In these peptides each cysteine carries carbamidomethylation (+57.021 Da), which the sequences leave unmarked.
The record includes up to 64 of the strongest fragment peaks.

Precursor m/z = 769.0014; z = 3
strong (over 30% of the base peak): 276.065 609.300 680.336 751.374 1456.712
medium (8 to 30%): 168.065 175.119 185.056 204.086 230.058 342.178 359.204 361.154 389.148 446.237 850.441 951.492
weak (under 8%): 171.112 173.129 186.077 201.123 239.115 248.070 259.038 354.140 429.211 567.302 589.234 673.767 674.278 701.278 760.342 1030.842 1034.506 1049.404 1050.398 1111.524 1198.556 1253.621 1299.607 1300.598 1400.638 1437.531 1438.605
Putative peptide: CDIYSEHTTSCTVAAYSPSR [0.99]
Modifications: only the fixed ones | Elemental formula: C95H145N27O36S2 | Calculated monoisotopic mass: 2303.9787 Da | Share of listed intensity explained: 73% | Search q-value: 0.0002 | Protein match: Actin-interacting protein 1 (DPMN_067176, A0A9D4BL51) | Order not fixed by the main ion series: C1-D2, Y4-H7, P18-S19
Ions assigned: 175.119 y1; 359.204 y3; 446.237 y4; 609.300 y5; 680.336 y6; 751.374 y7; 850.441 y8; 951.492 y9; 1111.524 y10; 1198.556 y11; 1299.607 y12; 1400.638 y13; 276.065 b2; 389.148 b3; 342.178 y3-NH3; 429.211 y4-NH3; 1437.531 b12-H2O; 248.070 a2; 361.154 a3; 171.112 VA internal; 173.129 TV-CO internal; 201.123 TV internal; 239.115 HT internal; 354.140 SEH internal

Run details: This sample is of Dreissena polymorpha origin. Digestion: trypsin. Acquisition was done on Q Exactive HF.